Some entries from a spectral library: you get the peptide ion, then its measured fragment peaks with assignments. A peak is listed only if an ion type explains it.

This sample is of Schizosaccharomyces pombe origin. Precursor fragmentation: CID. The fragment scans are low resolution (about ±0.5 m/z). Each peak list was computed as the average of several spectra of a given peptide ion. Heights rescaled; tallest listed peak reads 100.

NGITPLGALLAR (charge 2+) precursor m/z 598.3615
[267.20,2] [b3-18]
[268.20,3] [b3-17]
[285.10,25] [b3]
[359.30,2] [y3]
[368.20,7] [b4-18]
[386.20,16] [b4]
[405.80,5] [y8(2+)]
[456.30,8] [y9(2+)]
[472.40,3] [y4]
[579.30,3] [b6-17]
[589.50,22] [precursor-18(2+)]
[810.50,70] [y8]
[811.60,8] [y8 iso1]
[911.50,100] [y9]
[912.60,11] [y9 iso1]
[950.50,2] [b10]
[1024.60,2] [y10]
P(correct): 99%

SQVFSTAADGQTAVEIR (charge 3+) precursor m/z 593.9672
[216.10,27] [b2]
[288.30,35] [y2]
[315.30,27] [b3]
[417.30,52] [y3]
[462.30,25] [b4]
[516.40,78] [y4]
[521.40,21] [y10-18(2+) or a5]
[587.40,43] [y5]
[623.80,70] [b13-18(2+)]
[682.30,100] [b14(2+)]
[688.40,31] [y6]
[746.80,32] [b15(2+)]
[794.40,24] [b16-18(2+)]
[803.40,82] [b16(2+)]
P(correct): 99%

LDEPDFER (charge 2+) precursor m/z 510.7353
[175.20,3] [y1]
[201.10,5] [a2]
[229.10,27] [b2]
[304.30,12] [y2]
[330.20,3] [a3]
[358.20,21] [b3]
[396.80,7] [y6(2+)]
[451.30,10] [y3]
[501.80,62] [precursor-18(2+)]
[566.40,7] [y4]
[663.40,100] [y5]
[664.40,15] [y5 iso1]
[699.40,2] [b6-18]
[792.40,42] [y6]
[793.40,9] [y6 iso1]
[907.40,8] [y7]
P(correct): 99%